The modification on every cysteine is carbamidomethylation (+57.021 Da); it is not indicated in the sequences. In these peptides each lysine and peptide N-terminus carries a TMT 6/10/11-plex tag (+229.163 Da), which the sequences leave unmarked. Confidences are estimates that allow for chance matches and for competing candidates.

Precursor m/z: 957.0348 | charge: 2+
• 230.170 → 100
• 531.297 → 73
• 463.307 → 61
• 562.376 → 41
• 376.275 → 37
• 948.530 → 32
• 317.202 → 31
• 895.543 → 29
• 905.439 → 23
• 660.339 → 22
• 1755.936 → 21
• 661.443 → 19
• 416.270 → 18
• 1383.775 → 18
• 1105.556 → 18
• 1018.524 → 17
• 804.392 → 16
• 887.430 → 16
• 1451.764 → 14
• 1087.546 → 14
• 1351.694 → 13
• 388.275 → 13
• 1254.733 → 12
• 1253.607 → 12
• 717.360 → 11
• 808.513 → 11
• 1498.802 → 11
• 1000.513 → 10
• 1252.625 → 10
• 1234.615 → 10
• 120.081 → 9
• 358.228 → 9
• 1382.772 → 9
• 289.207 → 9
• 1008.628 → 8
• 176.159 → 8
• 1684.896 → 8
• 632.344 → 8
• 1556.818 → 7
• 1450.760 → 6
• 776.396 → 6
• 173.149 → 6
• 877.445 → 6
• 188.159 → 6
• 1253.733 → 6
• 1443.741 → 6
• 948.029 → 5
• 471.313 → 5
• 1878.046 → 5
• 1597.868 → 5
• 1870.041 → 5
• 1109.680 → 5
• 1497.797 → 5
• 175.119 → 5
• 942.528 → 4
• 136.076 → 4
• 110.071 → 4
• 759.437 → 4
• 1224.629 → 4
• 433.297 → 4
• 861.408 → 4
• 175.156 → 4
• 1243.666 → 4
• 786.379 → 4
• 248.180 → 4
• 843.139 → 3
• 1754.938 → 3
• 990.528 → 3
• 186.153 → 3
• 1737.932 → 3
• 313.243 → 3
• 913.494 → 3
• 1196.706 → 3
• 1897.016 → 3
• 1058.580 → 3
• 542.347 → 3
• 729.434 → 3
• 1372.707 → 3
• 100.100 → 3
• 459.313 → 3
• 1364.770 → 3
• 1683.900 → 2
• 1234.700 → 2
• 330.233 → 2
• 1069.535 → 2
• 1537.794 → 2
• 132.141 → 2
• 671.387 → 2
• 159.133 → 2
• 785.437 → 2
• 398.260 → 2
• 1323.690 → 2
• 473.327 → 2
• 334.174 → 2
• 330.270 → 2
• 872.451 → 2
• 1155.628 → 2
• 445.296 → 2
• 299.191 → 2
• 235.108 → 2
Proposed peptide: SVDEGSTISFVVSK
Est. probability: 0.99
PTMs: only the fixed ones
Formula: C79[13C]8H143N17[15N]2O28
Mass error: -0.4 ppm
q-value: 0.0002
Measured neutral mass: 1912.055 Da
Peak labels: 230.170 is intact tag, 531.297 is b3, 463.307 is y2, 562.376 is y3, 376.275 is y1, 317.202 is b1, 895.543 is y6, 905.439 is b7, 660.339 is b4, 661.443 is y4, 416.270 is b2, 1105.556 is b9, 1018.524 is b8, 804.392 is b6, 887.430 is b7-H2O, 1087.546 is b9-H2O, 1351.694 is b11, 388.275 is a2, 717.360 is b5, 808.513 is y5, 1000.513 is b8-H2O, 1252.625 is b10, 1234.615 is b10-H2O, 120.081 is imm F, 1382.772 is y11, 289.207 is a1, 1008.628 is y7, 632.344 is a4, 1450.760 is b12, 776.396 is a6, 877.445 is a7, 1253.733 is y10, 948.029 is prec-H2O 2+, 1109.680 is y8, 1497.797 is y12, 1224.629 is a10, 786.379 is b6-H2O, 990.528 is a8, 1196.706 is y9, 1364.770 is y11-H2O, 1537.794 is b13, 398.260 is b2-H2O, 1323.690 is a11, 334.174 is SFV internal, 445.296 is y2-H2O, 235.108 is SF internal

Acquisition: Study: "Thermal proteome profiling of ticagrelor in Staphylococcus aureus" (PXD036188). The sample under study is from Staphylococcus aureus. Conditions of this sample: tmt mix: ticagrelor doses and temperatures (2D thermal proteome profiling). The protease here was trypsin. Spectrometer: Q Exactive.